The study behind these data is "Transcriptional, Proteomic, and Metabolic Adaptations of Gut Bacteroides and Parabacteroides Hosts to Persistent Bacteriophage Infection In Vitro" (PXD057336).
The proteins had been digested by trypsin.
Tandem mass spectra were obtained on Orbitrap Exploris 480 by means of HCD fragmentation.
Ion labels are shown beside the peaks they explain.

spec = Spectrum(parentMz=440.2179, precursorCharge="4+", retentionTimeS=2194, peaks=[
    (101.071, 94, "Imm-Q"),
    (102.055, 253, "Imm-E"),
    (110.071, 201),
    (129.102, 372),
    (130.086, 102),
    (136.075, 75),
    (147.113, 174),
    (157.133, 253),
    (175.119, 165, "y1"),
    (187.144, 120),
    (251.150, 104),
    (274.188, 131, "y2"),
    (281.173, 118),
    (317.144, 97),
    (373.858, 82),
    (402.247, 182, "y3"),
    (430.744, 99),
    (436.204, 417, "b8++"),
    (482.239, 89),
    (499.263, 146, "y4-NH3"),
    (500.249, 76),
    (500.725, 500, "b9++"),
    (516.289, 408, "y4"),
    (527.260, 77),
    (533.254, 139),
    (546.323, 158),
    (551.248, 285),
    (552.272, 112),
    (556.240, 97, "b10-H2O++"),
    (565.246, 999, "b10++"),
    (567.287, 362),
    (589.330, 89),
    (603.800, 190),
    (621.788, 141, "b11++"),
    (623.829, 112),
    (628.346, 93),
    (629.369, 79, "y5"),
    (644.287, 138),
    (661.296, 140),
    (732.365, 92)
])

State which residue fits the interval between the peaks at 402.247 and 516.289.
Gap 114.042: asparagine (N), residue mass 114.043.

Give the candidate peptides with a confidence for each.
* VRDGRDGDEELNQVR (0.99)

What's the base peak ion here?
m/z 565.246 corresponds to b10++, i.e. the first 10 residues (VRDGRDGDEE), charge 2+.